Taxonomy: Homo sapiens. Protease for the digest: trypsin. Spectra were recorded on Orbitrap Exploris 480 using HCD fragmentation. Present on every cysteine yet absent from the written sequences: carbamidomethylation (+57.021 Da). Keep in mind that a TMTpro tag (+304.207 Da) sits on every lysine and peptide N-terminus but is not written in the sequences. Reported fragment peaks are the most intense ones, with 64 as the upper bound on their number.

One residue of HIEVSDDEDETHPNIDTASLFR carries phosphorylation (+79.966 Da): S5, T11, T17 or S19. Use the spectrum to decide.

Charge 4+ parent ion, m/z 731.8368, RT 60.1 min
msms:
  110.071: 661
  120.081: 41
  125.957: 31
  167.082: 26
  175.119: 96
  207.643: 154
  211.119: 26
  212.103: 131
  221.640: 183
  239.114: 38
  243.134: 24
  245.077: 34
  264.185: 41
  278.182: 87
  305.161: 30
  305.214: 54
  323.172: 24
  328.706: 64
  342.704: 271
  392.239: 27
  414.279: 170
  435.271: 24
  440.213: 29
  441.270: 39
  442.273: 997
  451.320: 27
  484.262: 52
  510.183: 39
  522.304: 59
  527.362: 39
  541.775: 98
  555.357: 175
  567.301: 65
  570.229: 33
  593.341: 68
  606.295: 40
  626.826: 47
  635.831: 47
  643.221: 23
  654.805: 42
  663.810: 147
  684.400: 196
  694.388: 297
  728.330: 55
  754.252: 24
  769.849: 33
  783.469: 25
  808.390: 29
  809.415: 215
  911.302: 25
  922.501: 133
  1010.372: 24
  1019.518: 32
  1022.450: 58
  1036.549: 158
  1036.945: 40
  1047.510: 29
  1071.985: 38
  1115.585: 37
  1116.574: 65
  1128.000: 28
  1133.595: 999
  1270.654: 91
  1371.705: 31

It is S5, and not T11, that fits y14++ at 808.390 and y12 at 1371.705. When tested against y6 at 694.388, y7 at 809.415 and y10 at 1133.595, the placement at S5 holds and the placement at T17 does not. S5 accounts for y6 at 694.388, y7 at 809.415 and y10 at 1133.595, which S19 cannot do. With the modification at S5, the peptide reads HIEVS(ph)DDEDETHPNIDTASLFR.

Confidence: confident
Assignments: 175.119 is y1, 435.271 is y3, 522.304 is y4, 593.341 is y5, 694.388 is y6, 809.415 is y7, 922.501 is y8, 1036.549 is y9, 1133.595 is y10, 567.301 is y10++, 1270.654 is y11, 635.831 is y11++, 1371.705 is y12, 808.390 is y14++, 442.273 is b1, 221.640 is b1++, 555.357 is b2, 278.182 is b2++, 684.400 is b3, 342.704 is b3++, 783.469 is b4, 392.239 is b4++, 305.161 is y2-NH3, 1019.518 is y9-NH3, 1115.585 is y10-H2O, 1116.574 is y10-NH3, 626.826 is y11-H2O++, 1022.450 is y18-H3PO4++, 1071.985 is y19-H3PO4++, 484.262 is b6-H3PO4++, 541.775 is b7-H3PO4++, 606.295 is b8-H3PO4++, 663.810 is b9-H3PO4++, 728.330 is b10-H3PO4++, 414.279 is a1, 527.362 is a2, 211.119 is int(TH-CO), 212.103 is int(PN), 239.114 is int(TH), 243.134 is int(IE), 245.077 is int(DE), 440.213 is int(PNID), 110.071 is immonium H, 120.081 is immonium F, 305.214 is tag ion